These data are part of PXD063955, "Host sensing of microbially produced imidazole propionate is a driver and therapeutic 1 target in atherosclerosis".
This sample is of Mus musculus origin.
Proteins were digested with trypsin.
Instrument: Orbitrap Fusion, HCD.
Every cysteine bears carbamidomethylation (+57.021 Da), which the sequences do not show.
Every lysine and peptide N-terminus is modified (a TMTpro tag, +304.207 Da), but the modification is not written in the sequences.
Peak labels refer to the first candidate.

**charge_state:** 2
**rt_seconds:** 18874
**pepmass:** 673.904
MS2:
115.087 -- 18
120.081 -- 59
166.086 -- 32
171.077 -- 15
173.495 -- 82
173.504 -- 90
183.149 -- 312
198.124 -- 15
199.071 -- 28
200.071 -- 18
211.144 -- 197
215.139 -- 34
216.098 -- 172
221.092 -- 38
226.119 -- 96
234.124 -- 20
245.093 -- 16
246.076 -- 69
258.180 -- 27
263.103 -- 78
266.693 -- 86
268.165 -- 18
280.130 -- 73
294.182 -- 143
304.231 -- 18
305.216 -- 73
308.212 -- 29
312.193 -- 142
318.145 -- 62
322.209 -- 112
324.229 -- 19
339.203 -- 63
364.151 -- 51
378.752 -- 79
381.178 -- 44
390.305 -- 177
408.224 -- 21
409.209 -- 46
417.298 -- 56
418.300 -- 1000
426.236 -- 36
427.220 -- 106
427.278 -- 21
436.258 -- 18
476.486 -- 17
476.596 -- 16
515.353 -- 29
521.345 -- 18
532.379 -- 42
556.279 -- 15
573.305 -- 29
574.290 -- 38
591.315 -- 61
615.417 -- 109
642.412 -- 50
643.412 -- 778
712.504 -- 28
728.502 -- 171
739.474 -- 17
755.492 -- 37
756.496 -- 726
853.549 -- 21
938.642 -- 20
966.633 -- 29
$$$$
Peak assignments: 166.09 -> y_1 +F, 280.13 -> y_2 +N, 381.18 -> y_3 +T, 591.32 -> y_5 +PI, 418.30 -> b_1 +L, 515.35 -> b_2 +P, 643.41 -> b_3 +Q, 756.50 -> b_4 +L, 853.55 -> b_5 +P, 966.63 -> b_6 +I, 263.10 -> y_2-NH3, 364.15 -> y_3-NH3, 573.31 -> y_5-H2O, 574.29 -> y_5-NH3, 739.47 -> b_4-NH3, 390.31 -> a_1, 615.42 -> a_3, 728.50 -> a_4, 938.64 -> a_6, 183.15 -> LP-CO internal, 198.12 -> PQ-CO internal, 211.14 -> LP internal, 215.14 -> IT internal, 216.10 -> TN internal, 226.12 -> PQ internal, 294.18 -> PIT-H2O internal, 312.19 -> PIT internal, 324.23 -> LPI internal, 339.20 -> PQL internal, 426.24 -> PITN internal, 436.26 -> PQLP internal, 120.08 -> immonium F, 305.22 -> cleaved tag
Peptide matches:
1) LPQLPITNF, probability 99%
PTMs: only the fixed ones
Formula: C58[13C]7H104N12[15N]2O16
Calculated mass: 1345.7930 Da
Bonds covered: 8 of 8
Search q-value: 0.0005
Measured neutral mass: 1345.793 Da
Termini: one end was not made by the enzyme